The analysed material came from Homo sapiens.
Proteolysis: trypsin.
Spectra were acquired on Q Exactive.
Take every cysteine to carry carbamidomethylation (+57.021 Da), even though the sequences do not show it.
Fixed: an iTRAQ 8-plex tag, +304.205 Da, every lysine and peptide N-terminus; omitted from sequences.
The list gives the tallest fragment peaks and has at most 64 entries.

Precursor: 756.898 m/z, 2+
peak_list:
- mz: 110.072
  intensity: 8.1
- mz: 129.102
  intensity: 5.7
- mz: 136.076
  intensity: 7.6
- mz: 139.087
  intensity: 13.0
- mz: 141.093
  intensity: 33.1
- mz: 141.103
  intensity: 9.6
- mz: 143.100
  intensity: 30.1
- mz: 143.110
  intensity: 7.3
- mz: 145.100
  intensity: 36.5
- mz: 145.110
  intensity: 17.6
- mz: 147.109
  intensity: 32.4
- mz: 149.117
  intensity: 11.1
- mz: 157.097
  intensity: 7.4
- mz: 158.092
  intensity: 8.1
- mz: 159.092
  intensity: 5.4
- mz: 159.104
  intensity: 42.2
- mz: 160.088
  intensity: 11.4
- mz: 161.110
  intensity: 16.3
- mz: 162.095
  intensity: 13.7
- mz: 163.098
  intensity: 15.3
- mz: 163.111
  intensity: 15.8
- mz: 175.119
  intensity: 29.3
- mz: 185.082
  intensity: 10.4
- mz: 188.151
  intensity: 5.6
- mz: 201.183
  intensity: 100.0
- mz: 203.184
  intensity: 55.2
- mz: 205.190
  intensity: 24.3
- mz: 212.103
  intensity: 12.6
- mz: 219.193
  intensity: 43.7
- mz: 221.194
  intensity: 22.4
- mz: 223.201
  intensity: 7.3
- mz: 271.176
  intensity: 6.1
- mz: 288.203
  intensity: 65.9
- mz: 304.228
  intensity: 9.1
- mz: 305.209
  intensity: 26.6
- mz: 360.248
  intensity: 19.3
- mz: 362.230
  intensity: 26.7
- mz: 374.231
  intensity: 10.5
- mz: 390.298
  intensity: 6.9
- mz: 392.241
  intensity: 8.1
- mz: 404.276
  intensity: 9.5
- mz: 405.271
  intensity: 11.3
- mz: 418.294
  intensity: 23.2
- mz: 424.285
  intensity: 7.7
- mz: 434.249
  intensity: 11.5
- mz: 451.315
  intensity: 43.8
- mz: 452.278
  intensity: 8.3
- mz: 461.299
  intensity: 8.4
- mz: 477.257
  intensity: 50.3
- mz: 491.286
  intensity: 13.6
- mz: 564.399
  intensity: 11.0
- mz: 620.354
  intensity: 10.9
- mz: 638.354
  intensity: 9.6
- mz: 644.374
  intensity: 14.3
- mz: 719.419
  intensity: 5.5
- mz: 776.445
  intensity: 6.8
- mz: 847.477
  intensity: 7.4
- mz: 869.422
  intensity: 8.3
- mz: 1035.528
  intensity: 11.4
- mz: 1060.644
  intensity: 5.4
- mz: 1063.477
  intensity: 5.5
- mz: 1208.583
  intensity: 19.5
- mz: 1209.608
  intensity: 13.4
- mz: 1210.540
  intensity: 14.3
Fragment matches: y1-NH3 (158.092), y1 (175.119), y2-NH3 (271.176), y2 (288.203), b1 (392.241), y5 (644.374), b5 (869.422), b8-NH3 (1208.583)
Best candidate: STFNDLQDLR (65%)
Measured neutral mass: 1511.781 Da